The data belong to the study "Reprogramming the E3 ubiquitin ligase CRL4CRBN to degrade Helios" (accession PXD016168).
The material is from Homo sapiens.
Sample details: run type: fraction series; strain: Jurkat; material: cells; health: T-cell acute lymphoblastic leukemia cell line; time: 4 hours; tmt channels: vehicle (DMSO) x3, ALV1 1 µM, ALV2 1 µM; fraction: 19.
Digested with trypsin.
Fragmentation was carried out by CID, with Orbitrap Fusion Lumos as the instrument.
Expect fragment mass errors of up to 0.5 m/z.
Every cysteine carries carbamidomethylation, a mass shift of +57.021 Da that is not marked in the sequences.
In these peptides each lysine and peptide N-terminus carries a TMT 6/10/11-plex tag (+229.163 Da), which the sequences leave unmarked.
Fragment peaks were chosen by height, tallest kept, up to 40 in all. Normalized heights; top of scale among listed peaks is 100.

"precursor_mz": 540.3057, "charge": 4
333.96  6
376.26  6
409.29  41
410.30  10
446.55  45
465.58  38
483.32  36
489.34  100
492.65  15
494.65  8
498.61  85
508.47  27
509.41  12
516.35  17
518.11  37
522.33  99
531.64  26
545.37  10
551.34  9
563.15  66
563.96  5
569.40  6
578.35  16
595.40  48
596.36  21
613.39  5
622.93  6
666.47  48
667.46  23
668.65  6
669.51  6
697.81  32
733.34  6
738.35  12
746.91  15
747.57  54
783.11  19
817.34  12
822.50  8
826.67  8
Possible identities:
1) LLLFDRHPDGVASVSFR (near certain, 99%)
Precursor error: +1.8 ppm
Matched intensity: 65%
Backbone bonds with an ion: 9 of 16
Order not fixed by the main ion series: L1-L3, F4-R6, P8-D9, S15-R17
Fragment assignments:
409.29 → y3
508.47 → y4
595.40 → y5
666.47 → y6
333.96 → y6 2+
822.50 → y8
518.11 → y10 2+
569.40 → b3
494.65 → b6 2+
563.15 → b7 2+
446.55 → b9 3+
697.81 → b10 2+
465.58 → b10 3+
746.91 → b11 2+
498.61 → b11 3+
522.33 → b12 3+
551.34 → b13 3+ or b3-H2O
410.30 → y3 M+1
509.41 → y4 M+1
596.36 → y5 M+1
667.46 → y6 M+1